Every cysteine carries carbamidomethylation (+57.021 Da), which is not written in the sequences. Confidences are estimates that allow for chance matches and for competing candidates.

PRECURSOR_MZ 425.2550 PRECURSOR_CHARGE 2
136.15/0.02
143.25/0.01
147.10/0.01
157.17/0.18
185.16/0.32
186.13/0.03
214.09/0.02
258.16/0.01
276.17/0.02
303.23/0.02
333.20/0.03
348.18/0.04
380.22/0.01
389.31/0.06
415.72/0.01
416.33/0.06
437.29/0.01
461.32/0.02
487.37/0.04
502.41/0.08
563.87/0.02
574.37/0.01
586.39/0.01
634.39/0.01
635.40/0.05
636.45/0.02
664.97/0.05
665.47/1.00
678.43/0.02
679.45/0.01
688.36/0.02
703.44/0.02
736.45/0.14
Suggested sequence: LAYILEK
Posterior probability: 0.99
Modified residues: none
Elemental formula: C41H68N8O11
Matched intensity: 84%
Bond coverage: 6 of 6
Order not shown by the fragments: none
Fragment matches: 136.15 [immonium Y]; 147.10 [y_1]; 157.17 [a_2]; 185.16 [b_2]; 276.17 [y_2]; 333.20 [y_5^2]; 348.18 [b_3]; 389.31 [y_3]; 416.33 [parent-18^2]; 461.32 [b_4]; 502.41 [y_4]; 574.37 [b_5]; 665.47 [y_5]; 703.44 [b_6]; 736.45 [y_6]

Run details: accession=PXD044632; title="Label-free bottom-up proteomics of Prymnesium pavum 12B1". Origin (species): Prymnesium parvum. Recorded for this sample: strain: 12B1; material: lyophilized cell pellet; extract: tryptic peptides (urea/SDS lysate). Protease: trypsin. The instrument in this experiment was Orbitrap Fusion; ions were fragmented by CID. Fragment masses are of low resolution, good to about 0.5 m/z.